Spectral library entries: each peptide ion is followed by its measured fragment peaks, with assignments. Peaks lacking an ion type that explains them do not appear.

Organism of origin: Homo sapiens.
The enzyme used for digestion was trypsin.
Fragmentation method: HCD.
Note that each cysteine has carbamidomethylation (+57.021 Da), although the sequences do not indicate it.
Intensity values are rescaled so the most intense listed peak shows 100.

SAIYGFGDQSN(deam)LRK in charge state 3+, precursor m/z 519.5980
101.0715	16	imm Q
120.0812	91	imm F
129.1026	68	y1-18
130.0866	40	y1-17
131.0817	78	a2
136.0760	100	imm Y
147.1130	63	y1
157.1342	15	internal-AI-28
159.0768	56	b2
177.1025	36	internal-GF-28
185.1290	9	internal-AI
200.1398	10	y3-17^2
205.0974	21	internal-GF
221.0919	17	internal-YG
244.1653	18	a3
272.1606	24	b3
303.2141	9	y2
365.2001	13	y6-17^2
416.2984	44	y3
459.7351	24	y8^2
531.3289	10	y4
533.2705	36	y9^2
561.7817	64	y10^2
618.3583	24	y5
643.3135	55	y11^2
699.8571	11	y12^2
729.3873	9	y6-17
746.4183	28	y6
861.4492	12	y7
918.4642	45	y8
1122.5554	17	y10
How sure: very strong, 99%

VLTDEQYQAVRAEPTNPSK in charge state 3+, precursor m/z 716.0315
101.0715	8	imm Q
129.1025	14	y1-18
130.0865	9	y1-17
147.1130	18	y1
185.1651	100	a2
200.1034	9	internal-QA
201.0875	12	internal-AE
213.1600	41	b2
215.1398	5	internal-LT
217.0822	8	internal-TD
234.1454	5	y2
314.1710	17	y3-17
331.1976	26	y3
585.3176	6	y11^2
643.3414	15	y6
649.3486	7	y12^2
710.0225	6	prec-18^3
730.8774	12	y13^2
794.9082	9	y14^2
859.4286	16	y15^2
916.9416	16	y16^2
967.4668	53	y17^2
1024.0050	6	y18^2
How sure: very strong, 99%

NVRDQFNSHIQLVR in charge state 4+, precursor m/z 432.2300
101.0715	5	imm Q
110.0717	61	imm H
112.0874	5	imm R-17
120.0811	100	imm F
158.0925	6	y1-17
175.1191	38	y1
186.1233	10	a2
223.1554	5	internal-HI-28
225.0984	11	internal-SH
242.1495	5	internal-IQ
251.1506	4	internal-HI
257.1604	6	y2-17
274.1867	7	y2
383.2410	9	y6^2
387.2715	11	y3
426.7569	7	y7^2
468.2217	6	b4-17
475.2675	4	y8-17^2
485.2473	4	b4
498.3056	8	y4-17
515.3306	32	y4
628.4133	39	y5
765.4804	7	y6
How sure: strong, 90%

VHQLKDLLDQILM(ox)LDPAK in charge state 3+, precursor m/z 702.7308
147.1127	9	y1
201.1232	10	y2-17
209.1394	8	a2
218.1498	8	y2
227.1750	7	internal-LL
237.1341	74	b2
244.0926	10	internal-DQ
261.1272	7	internal-LM(ox)
315.2021	100	y3
365.1918	28	b3
417.7441	10	b7^2
430.2283	7	y4
531.7990	26	b9^2
543.3127	28	y5
587.3198	6	b10-17^2
595.8278	31	b10^2
626.3527	6	y6-64
690.3480	36	y6
739.4340	34	y7-64
803.4321	82	y7
852.5175	6	y8-64
896.4787	7	b15^2
916.5120	30	y8
927.0122	11	y16-17^2
1044.5701	9	y9
1062.5891	11	b9
1159.5997	9	y10
1190.6526	9	b10
How sure: strong, 90%